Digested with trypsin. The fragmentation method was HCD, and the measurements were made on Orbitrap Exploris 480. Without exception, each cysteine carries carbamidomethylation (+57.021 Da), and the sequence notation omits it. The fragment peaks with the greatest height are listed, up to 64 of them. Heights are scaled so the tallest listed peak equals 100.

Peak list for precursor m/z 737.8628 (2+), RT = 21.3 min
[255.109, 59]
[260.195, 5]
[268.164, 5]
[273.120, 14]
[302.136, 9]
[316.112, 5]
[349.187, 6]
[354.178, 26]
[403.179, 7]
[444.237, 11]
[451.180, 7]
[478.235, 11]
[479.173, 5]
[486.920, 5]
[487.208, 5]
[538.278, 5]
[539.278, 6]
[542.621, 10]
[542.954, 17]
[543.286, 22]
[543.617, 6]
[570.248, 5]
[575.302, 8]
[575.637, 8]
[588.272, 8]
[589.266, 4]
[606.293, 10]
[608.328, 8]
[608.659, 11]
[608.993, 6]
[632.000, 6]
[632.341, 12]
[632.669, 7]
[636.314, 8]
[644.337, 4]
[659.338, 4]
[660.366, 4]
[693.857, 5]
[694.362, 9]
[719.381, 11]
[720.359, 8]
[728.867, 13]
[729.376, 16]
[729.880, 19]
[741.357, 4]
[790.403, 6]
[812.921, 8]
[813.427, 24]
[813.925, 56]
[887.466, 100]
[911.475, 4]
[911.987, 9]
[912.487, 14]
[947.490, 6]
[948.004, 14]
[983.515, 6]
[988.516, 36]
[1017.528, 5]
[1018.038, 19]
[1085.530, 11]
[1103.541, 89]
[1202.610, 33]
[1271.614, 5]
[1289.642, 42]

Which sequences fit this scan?
  NASVDTPALQEMAK: confident, 99%

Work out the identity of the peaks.
- b3-H2O, 255.109
- b3, 273.120
- int SVD, 302.136
- y3, 349.187
- b4-H2O, 354.178
- y8^2, 444.237
- y4, 478.235
- b6-H2O, 570.248
- y5-NH3, 589.266
- y5, 606.293
- y12-H2O^2, 636.314
- y6, 719.381
- parent-H2O^2, 728.867
- y8, 887.466
- y9, 988.516
- y10-H2O, 1085.530
- y10, 1103.541
- y11, 1202.610
- y12, 1289.642

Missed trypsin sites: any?
Missed sites: 0.